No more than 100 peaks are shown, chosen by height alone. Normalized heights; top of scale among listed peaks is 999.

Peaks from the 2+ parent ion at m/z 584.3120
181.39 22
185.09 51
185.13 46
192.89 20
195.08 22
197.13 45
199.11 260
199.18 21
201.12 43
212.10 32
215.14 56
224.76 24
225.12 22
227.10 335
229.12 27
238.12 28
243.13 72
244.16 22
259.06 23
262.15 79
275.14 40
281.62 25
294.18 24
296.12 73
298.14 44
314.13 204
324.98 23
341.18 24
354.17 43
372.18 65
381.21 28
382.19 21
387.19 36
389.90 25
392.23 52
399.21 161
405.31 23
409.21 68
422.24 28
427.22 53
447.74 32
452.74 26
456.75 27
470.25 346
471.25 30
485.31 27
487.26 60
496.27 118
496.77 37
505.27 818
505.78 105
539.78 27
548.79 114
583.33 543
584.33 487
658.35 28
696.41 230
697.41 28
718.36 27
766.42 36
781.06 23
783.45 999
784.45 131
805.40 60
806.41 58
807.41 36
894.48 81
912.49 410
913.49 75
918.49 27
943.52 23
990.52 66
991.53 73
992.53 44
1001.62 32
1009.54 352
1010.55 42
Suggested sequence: ASPESILAHSR, confident
Modified residues: none; Chemical formula: C49H82N16O17; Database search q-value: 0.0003; Source protein: DNA-directed RNA polymerase subunit beta' (rpoC, Q8KG14); Protein positions: 22-32; Termini: one end was not made by the enzyme; Order taken from the database: S10-R11
Assigned peaks:
ion	m/z
int. SP	185.09
int. LA	185.13
int. PE-CO	199.11
int. SI	201.12
int. PE	227.10
b3-H2O	238.12
y2	262.15
int. SPE-H2O	296.12
int. SPE	314.13
y3-NH3	382.19
y7^2	392.23
y3	399.21
int. PESI	427.22
y8-H2O^2	447.74
y8^2	456.75
y4	470.25
y4 iso1	471.25
y9-H2O^2	496.27
y9-H2O^2 iso1	496.77
y9^2	505.27
y9^2 iso1	505.78
y10-H2O^2	539.78
y10^2	548.79
y6	696.41
y6 iso1	697.41
y7-NH3	766.42
y7	783.45
y7 iso1	784.45
y8-H2O	894.48
y8	912.49
y8 iso1	913.49
y9-H2O	991.53
y9-H2O iso1	992.53
y9	1009.54
y9 iso1	1010.55

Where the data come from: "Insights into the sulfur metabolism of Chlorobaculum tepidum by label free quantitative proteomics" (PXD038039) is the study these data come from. The sample was sourced from Chlorobaculum tepidum TLS. Experimental condition: material: whole cell lysate; time: 40 hours post incubation. Digestion enzyme: trypsin. Fragmentation technique: HCD.